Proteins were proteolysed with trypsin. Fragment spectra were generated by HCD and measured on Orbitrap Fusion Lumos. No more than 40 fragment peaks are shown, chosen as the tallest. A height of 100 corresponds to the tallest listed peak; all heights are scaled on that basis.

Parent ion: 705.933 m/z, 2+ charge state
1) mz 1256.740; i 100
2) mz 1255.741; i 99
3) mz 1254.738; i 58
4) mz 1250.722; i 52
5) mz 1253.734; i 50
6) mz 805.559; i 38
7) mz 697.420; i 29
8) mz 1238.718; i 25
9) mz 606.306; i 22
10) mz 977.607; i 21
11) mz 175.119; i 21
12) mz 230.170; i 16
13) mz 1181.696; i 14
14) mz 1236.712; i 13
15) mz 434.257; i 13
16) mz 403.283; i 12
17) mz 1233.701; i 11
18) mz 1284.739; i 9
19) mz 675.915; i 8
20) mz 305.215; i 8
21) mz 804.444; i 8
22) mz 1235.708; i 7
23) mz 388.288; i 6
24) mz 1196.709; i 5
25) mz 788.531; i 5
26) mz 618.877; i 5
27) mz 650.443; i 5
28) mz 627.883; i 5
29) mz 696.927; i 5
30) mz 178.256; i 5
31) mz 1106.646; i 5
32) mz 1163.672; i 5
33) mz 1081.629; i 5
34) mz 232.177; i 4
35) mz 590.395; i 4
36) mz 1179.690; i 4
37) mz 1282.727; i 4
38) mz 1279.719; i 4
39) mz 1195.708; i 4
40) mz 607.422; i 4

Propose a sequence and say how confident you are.
- (tmtpro)-EGDVVK(tmtpro)R (prob. 95%)

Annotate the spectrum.
175.12: y1, 305.22: tag ion, 403.28: y4(2+), 434.26: b1, 590.40: y2-NH3, 606.31: b3, 607.42: y2, 618.88: b6(2+), 696.93: precursor-H2O(2+), 697.42: precursor-NH3(2+), 788.53: y4-NH3, 804.44: b5, 805.56: y4, 977.61: y6

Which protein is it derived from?
ATP synthase F(1) complex subunit alpha, mitochondrial (Atp5f1a, Q03265), residues 127 to 133.